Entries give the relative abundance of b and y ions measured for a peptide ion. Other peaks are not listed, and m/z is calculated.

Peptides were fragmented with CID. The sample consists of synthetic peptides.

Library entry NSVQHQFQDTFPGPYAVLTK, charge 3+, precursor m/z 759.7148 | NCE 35
248.160:4 (y2)
266.179:1 (y5²⁺)
301.151:4 (b3)
361.245:16 (y3)
396.237:20 (y7²⁺)
421.201:2 (b7²⁺)
424.747:4 (y8²⁺)
429.209:3 (b4)
460.313:7 (y4)
473.274:339 (y9²⁺)
485.230:9 (b8²⁺)
531.350:13 (y5)
542.744:14 (b9²⁺)
546.808:70 (y10²⁺)
566.268:6 (b5)
593.268:171 (b10²⁺)
597.332:5 (y11²⁺)
654.845:7 (y12²⁺)
666.802:699 (b11²⁺)
694.327:18 (b6)
694.413:18 (y6)
715.328:61 (b12²⁺)
718.875:11 (y13²⁺)
743.839:31 (b13²⁺)
791.466:53 (y7)
792.365:22 (b14²⁺)
792.409:22 (y14²⁺)
841.395:32 (b7)
848.488:58 (y8)
856.438:4 (y15²⁺)
873.897:4 (b15²⁺)
909.416:11 (b16²⁺)
924.968:10 (y16²⁺)
945.540:999 (y9)
958.950:36 (b17²⁺)
969.454:13 (b8)
988.997:4 (y17²⁺)
1015.492:17 (b18²⁺)
1066.016:10 (b19²⁺)
1084.481:7 (b9)
1092.609:40 (y10)
1185.528:27 (b10)
1193.656:7 (y11)
1308.683:4 (y12)
1332.597:97 (b11)
1486.671:1 (b13)

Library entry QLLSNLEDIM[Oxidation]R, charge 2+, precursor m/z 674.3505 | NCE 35
242.150:162 (b2)
322.154:247 (y2)
340.158:6 (y5²⁺)
355.234:286 (b3)
435.238:502 (y3)
442.266:59 (b4)
497.237:248 (y8²⁺)
550.265:899 (y4)
553.779:429 (y9²⁺)
556.309:69 (b5)
610.321:61 (y10²⁺)
679.308:188 (y5)
792.392:636 (y6)
798.436:84 (b7)
906.435:584 (y7)
913.463:98 (b8)
993.467:999 (y8)
1026.547:30 (b9)
1106.551:645 (y9)
1173.582:55 (b10)
1219.635:11 (y10)

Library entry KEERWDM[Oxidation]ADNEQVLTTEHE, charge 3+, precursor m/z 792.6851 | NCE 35
258.108:16 (y4²⁺)
258.145:16 (b2)
272.148:3 (b4²⁺)
285.119:131 (y2)
365.174:13 (y6²⁺)
365.188:13 (b5²⁺)
387.187:24 (b3)
414.162:72 (y3)
422.701:101 (b6²⁺)
478.738:19 (y8²⁺)
496.219:61 (b7²⁺)
515.210:131 (y4)
531.737:67 (b8²⁺)
543.259:45 (y9²⁺)
543.289:45 (b4)
589.251:515 (b9²⁺)
600.281:61 (y10²⁺)
616.257:445 (y5)
646.272:237 (b10²⁺)
693.313:111 (y12²⁺)
710.794:301 (b11²⁺)
729.341:999 (y6)
729.368:999 (b5)
766.830:289 (y13²⁺)
774.823:681 (b12²⁺)
824.344:560 (y14²⁺)
824.357:560 (b13²⁺)
828.410:456 (y7)
844.395:201 (b6)
880.899:402 (b14²⁺)
917.383:38 (y15²⁺)
931.423:161 (b15²⁺)
956.468:227 (y8)
981.947:49 (b16²⁺)
991.430:39 (b7)
995.434:70 (y16²⁺)
1046.468:427 (b17²⁺)
1059.955:155 (y17²⁺)
1062.467:34 (b8)
1085.511:104 (y9)
1114.997:77 (b18²⁺)
1124.477:292 (y18²⁺)
1177.494:76 (b9)
1199.554:234 (y10)
1291.537:44 (b10)
1314.581:35 (y11)
1385.618:25 (y12)
1420.580:39 (b11)
1532.653:33 (y13)
1548.638:2 (b12)
1647.680:5 (y14)
1647.707:5 (b13)
1760.791:1 (b14)
1833.760:1 (y15)

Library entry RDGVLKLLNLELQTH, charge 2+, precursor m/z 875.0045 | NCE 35
257.124:120 (y2)
272.135:134 (b2)
329.157:22 (b3)
385.183:103 (y3)
428.225:134 (b4)
448.290:20 (b8²⁺)
484.264:7 (y8²⁺)
498.267:382 (y4)
505.311:19 (b9²⁺)
541.309:354 (b5)
561.853:69 (b10²⁺)
604.854:34 (y10²⁺)
626.375:58 (b11²⁺)
627.310:288 (y5)
661.396:55 (y11²⁺)
669.404:574 (b6)
682.917:173 (b12²⁺)
739.440:139 (y13²⁺)
740.394:340 (y6)
746.946:204 (b13²⁺)
782.488:520 (b7)
797.470:999 (b14²⁺)
854.437:644 (y7)
895.572:539 (b8)
967.521:413 (y8)
1009.615:306 (b9)
1080.605:385 (y9)
1122.699:400 (b10)
1208.700:197 (y10)
1251.742:682 (b11)
1321.784:97 (y11)
1364.826:411 (b12)
1420.852:5 (y12)
1477.874:314 (y13)
1492.885:696 (b13)
1592.901:19 (y14)
1593.932:322 (b14)